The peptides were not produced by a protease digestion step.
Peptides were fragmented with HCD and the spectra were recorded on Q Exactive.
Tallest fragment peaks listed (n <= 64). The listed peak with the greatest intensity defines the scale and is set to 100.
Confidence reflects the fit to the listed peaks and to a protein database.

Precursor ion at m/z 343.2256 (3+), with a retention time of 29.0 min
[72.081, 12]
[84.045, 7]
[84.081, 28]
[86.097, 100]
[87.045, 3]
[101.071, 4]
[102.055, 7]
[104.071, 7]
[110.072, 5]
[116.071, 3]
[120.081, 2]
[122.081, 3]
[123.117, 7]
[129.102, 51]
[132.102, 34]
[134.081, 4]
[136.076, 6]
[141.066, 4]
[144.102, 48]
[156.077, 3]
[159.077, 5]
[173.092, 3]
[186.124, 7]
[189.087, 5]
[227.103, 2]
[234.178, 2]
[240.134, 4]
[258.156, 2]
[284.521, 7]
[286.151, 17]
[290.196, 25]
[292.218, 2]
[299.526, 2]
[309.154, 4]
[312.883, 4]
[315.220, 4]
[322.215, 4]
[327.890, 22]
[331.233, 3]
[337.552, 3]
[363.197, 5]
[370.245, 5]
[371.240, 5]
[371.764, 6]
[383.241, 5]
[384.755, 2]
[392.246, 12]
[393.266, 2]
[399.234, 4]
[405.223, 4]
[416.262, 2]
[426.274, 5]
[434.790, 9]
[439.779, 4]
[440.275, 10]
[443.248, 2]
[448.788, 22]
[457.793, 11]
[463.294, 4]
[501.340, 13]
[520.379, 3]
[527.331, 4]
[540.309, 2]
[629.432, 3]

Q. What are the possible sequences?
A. REIKKQLL
Probability correct: 99%
Alternative assignments: -

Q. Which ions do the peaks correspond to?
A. 132.10 -> y(1)+ | 501.34 -> y(4)+ | 629.43 -> y(5)+ | 315.22 -> y(5)++ | 371.76 -> y(6)++ | 286.15 -> b(2)+ | 399.23 -> b(3)+ | 527.33 -> b(4)+ | 392.25 -> b(6)++ | 448.79 -> b(7)++ | 383.24 -> b(6)-H2O++ | 439.78 -> b(7)-H2O++ | 440.28 -> b(7)-NH3++ | 258.16 -> a(2)+ | 371.24 -> a(3)+ | 337.55 -> parent-NH3+++ | 370.25 -> internal-KQL | 84.05 -> Imm-E-H2O | 84.08 -> Imm-K-NH3 | 86.10 -> Imm-L/I | 101.07 -> Imm-Q | 102.06 -> Imm-E

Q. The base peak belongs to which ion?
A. m/z 86.097 corresponds to Imm-L/I, i.e. the immonium ion of leucine or isoleucine.

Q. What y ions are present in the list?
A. y1, y4, y5 and y6.